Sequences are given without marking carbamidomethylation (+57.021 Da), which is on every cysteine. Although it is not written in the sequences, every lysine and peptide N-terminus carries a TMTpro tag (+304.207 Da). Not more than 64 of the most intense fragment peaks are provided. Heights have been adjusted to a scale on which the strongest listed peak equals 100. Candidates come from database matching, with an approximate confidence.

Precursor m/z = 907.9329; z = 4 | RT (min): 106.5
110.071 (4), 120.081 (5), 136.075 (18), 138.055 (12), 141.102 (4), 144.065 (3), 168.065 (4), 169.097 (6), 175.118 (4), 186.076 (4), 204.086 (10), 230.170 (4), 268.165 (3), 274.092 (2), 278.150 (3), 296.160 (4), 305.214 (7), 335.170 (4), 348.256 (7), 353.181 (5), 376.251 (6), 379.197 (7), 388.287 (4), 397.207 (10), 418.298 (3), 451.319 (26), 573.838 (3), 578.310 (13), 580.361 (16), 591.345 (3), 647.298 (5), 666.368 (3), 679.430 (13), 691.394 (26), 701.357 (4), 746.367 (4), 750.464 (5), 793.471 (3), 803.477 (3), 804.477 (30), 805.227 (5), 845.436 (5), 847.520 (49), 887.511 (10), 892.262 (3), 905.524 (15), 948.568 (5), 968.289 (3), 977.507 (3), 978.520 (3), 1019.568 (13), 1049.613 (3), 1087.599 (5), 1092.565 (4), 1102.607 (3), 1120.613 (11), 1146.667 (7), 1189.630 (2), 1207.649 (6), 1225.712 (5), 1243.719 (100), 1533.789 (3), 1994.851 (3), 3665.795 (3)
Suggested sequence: ASDILTNTSGS[+79.9663]M[+15.9949]DEGDDYLPPTTPAVEK
Reliability: very likely
Close rivals: ASDILTNTSGSM[+15.9949]DEGDDY[+79.9663]LPPTTPAVEK, long shot
Localization is not certain.
PTMs: phosphorylation on S11 and oxidation on M12
Elemental formula: C139[13C]14H245N32[15N]4O60PS
Calculated mass: 3627.7036 Da
Mass error: -0.3 ppm
Bond coverage: 17 of 27
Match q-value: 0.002
Protein: Microtubule-associated protein 2 (Map2, P15146)
Taxon: Rattus norvegicus
Precursor neutral mass: 3627.702 Da
Order not shown by the fragments: S2-D3, G10-L19
Fragment matches (top candidate):
| m/z | ion |
|---|---|
| 136.075 | Imm-Y |
| 141.102 | int. PA-28 |
| 169.097 | int. PA |
| 268.165 | int. PAV |
| 278.150 | int. PPT-18 |
| 296.160 | int. PPT |
| 305.214 | intact tag |
| 348.256 | a1 |
| 376.251 | b1 |
| 397.207 | int. PPTT |
| 451.319 | y1 |
| 573.838 | y8(2+) |
| 578.310 | b3 |
| 580.361 | y2 |
| 679.430 | y3 |
| 691.394 | b4 |
| 750.464 | y4 |
| 804.477 | b5 |
| 847.520 | y5 |
| 887.511 | b6-18 |
| 905.524 | b6 |
| 948.568 | y6 |
| 1019.568 | b7 |
| 1049.613 | y7 |
| 1102.607 | b8-18 |
| 1120.613 | b8 |
| 1146.667 | y8 |
| 1189.630 | b9-18 |
| 1207.649 | b9 |
| 1225.712 | y9-18 |
| 1243.719 | y9 |

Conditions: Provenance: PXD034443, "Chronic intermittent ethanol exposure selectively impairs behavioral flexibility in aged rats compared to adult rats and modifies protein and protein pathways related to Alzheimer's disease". The sample was taken from Rattus norvegicus. Sample conditions: material: hippocampus; time: aged (70 weeks old at start); extract: phosphopeptide enrichment; tmt mix: ethanol gavage and water gavage rats; fraction: 5. Proteins were digested with trypsin. Measurements were performed with Q Exactive HF as the instrument.